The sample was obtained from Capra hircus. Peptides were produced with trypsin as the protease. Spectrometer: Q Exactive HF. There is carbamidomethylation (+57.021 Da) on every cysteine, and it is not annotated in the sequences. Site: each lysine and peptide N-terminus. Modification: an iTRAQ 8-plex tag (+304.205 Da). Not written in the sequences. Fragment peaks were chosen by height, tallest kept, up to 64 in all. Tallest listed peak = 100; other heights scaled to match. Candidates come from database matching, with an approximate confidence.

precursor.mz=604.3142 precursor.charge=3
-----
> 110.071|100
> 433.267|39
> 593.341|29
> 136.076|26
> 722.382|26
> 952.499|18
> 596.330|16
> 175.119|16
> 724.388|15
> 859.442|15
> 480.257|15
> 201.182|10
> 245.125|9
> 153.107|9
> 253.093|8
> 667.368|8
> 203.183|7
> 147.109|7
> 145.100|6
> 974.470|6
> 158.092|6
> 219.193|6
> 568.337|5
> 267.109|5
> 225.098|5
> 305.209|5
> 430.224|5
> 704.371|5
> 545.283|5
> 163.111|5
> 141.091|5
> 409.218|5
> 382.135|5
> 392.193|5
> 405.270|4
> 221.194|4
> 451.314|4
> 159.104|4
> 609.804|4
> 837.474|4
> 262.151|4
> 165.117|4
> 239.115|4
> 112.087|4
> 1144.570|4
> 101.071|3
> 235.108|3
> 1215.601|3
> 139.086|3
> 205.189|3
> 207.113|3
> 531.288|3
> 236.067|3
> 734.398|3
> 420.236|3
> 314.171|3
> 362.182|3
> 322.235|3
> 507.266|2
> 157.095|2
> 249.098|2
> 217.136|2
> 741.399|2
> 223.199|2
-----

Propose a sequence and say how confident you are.
QYAGLDHELAFSR
Est. probability: 99%
Alternative assignments: -

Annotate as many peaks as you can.
imm. Q (101.07) | imm. H (110.07) | imm. R-NH3 (112.09) | imm. Y (136.08) | y1-NH3 (158.09) | y1 (175.12) | internal-YA-CO (207.11) | internal-DH-CO (225.10) | internal-YA (235.11) | internal-HE-CO (239.12) | y2-NH3 (245.13) | internal-HE-H2O (249.10) | internal-DH (253.09) | y2 (262.15) | internal-HE (267.11) | intact tag (305.21) | internal-ELA (314.17) | internal-DHE (382.14) | y3-NH3 (392.19) | a1 (405.27) | y3 (409.22) | y7++ (430.22) | b1 (433.27) | y4 (480.26) | b7++ (545.28) | a2 (568.34) | y5 (593.34) | b2 (596.33) | b8++ (609.80) | b3 (667.37) | y6-H2O (704.37) | y6 (722.38) | b4 (724.39) | b5 (837.47) | y7 (859.44) | b6 (952.50) | y8 (974.47) | y10 (1144.57) | y11 (1215.60)

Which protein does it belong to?
Sigma non-opioid intracellular receptor 1 (SIGMAR1, A0A452G380), residues 48 to 60.

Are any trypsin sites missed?
No missed cleavages.

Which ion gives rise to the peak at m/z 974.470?
mz=974.470; ion=y8; description=the last 8 residues (DHELAFSR), charge 1+

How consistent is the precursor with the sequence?
The expected m/z is 604.3178, making the error -6.0 ppm.